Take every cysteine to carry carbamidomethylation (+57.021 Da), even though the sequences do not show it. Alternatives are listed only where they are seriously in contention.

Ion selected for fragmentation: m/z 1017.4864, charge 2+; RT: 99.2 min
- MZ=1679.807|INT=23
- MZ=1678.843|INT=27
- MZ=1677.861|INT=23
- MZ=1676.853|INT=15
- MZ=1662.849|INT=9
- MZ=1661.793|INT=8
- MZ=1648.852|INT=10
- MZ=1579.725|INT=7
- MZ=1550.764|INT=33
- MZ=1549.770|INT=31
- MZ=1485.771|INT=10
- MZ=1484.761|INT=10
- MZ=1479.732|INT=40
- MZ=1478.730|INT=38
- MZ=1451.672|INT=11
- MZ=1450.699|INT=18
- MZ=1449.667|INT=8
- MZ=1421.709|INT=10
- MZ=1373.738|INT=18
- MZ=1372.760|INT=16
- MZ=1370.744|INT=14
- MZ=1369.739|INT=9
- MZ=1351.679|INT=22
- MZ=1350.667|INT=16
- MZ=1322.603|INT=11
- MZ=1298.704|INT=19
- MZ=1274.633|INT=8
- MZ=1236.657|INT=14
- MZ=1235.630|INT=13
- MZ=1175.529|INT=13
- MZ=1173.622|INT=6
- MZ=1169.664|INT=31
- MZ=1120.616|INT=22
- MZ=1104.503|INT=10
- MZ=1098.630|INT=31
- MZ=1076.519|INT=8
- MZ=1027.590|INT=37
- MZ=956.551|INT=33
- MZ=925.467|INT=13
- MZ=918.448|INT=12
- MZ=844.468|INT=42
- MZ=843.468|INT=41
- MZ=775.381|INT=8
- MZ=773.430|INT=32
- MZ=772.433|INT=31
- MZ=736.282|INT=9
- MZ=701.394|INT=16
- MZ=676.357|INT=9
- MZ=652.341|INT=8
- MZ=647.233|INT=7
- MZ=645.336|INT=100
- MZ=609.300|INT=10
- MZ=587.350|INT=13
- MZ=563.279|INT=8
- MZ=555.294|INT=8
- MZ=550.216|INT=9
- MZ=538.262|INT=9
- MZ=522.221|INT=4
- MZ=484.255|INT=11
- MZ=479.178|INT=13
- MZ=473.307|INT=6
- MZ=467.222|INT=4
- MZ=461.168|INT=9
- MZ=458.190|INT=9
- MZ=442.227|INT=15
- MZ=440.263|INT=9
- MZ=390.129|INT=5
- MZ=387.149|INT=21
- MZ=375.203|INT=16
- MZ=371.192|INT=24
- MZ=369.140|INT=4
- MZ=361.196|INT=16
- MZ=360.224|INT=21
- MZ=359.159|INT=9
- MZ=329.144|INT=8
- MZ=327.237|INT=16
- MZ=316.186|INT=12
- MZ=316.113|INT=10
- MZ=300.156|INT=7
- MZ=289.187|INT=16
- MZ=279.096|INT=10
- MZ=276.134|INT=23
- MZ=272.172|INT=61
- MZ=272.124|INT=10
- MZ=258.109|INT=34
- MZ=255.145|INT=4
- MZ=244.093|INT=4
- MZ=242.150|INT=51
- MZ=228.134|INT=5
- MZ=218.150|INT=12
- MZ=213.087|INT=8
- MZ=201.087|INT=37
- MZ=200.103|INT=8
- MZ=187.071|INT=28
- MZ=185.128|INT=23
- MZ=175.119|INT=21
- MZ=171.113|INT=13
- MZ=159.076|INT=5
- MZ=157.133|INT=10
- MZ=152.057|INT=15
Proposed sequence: GEAEYDAEAAALAANNLAAAK
Probability: 90%
Runners-up: -
Molecular formula: C86H136N24O33 | Calculated monoisotopic mass: 2032.9702 Da | Precursor mass error: -5.9 ppm | Share of listed intensity explained: 29% | Bond coverage: 18 of 20 | Source protein: Cytochrome c-554 (cycF, Q5LRM6) | Taxon: Ruegeria pomeroyi | Precursor neutral mass: 2032.958 Da | Order taken from the database: G1-E2, A20-K21
Fragment ions: y2 218.150, y3 289.187, y4 360.224, y5 473.307, y6 587.350, y7 701.394, y8 772.433, y9 843.468, y10 956.551, y11 1027.590, y12 1098.630, y13 1169.664, y14 1298.704, y15 1369.739, y16 1484.761, b2 187.071, b3 258.109, b4 387.149, b5 550.216, b7 736.282, b4-H2O 369.140, b6-H2O 647.233, a2 159.076, a5 522.221, AEA internal 272.124, DAE internal 316.113, AEYD internal 479.178, y15 isotope 1370.744, y16 isotope 1485.771
Probably co-isolated: IAGLEAGADDYLAKPFEPR, 2+, precursor 1017.02. Ions: y1 175.119, b2 185.128, b3 242.150, y2 272.172, y5 645.336, y6 773.430, y7 844.468, y9 1120.616, y11 1350.667, y12 1421.709, y13 1478.730, y14 1549.770

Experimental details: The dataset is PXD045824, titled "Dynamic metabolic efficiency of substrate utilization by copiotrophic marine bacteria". The study's record names Alteromonas macleodii and Ruegeria pomeroyi DSS-3. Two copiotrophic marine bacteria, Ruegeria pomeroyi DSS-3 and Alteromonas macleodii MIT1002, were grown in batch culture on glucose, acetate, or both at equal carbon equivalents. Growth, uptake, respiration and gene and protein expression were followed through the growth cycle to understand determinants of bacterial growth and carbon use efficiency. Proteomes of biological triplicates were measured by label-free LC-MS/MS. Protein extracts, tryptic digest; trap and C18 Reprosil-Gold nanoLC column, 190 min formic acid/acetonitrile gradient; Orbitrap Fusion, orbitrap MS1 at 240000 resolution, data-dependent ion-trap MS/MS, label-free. The sample: strain: DSS-3; material: cells; medium: glucose + acetate. Proteins were cut into peptides with trypsin. Mass spectrometer used: Orbitrap Fusion.